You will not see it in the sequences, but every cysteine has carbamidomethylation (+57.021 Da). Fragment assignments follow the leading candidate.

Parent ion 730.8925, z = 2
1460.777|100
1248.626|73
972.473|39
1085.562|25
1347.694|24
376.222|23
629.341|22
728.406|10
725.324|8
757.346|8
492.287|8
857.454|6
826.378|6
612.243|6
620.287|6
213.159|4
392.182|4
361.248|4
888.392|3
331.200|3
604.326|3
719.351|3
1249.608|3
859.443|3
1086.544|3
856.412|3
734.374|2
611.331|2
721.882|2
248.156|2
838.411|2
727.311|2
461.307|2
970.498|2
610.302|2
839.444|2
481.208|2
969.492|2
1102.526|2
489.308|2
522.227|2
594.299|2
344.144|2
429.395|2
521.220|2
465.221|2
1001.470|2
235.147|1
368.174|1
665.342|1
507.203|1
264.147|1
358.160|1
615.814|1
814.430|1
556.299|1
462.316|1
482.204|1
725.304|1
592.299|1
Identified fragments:
* 213.159 = b2
* 248.156 = y2
* 344.144 = internal DEV
* 358.160 = internal IDE
* 361.248 = y3
* 368.174 = internal VHM
* 376.222 = b3
* 392.182 = internal YID
* 461.307 = a4
* 489.308 = b4
* 492.287 = y4
* 521.220 = internal YIDE
* 604.326 = b5
* 611.331 = y5-18
* 615.814 = y10-18^2+
* 629.341 = y5
* 665.342 = y11-18^2+
* 721.882 = precursor-18^2+
* 728.406 = y6
* 814.430 = b7-18
* 839.444 = y7-18
* 857.454 = y7
* 969.492 = b8
* 970.498 = b8 M+1
* 972.473 = y8
* 1085.562 = y9
* 1248.626 = y10
* 1347.694 = y11
* 1460.777 = precursor
Best match: IVYIDEVHMLTK
ID confidence: 99%
Chemical formula: C67H109N15O19S | Matched intensity: 81% | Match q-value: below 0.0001 | Protein match: DNA polymerase III subunit gamma/tau (dnaX, B2URG8) | Taxon: Akkermansia muciniphila | Precursor neutral mass: 1459.770 Da | Residues the ladder does not order: T11-K12

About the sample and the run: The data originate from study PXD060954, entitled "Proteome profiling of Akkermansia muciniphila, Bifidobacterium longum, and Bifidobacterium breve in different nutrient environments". Source organism: Akkermansia muciniphila ATCC BAA-835. Sample details: strain: ATCC BAA-835; treatment: monoculture; medium: BHI base medium; material: cell pellet; time: 24 h. Protease for the digest: trypsin. The instrument used was timsTOF Pro.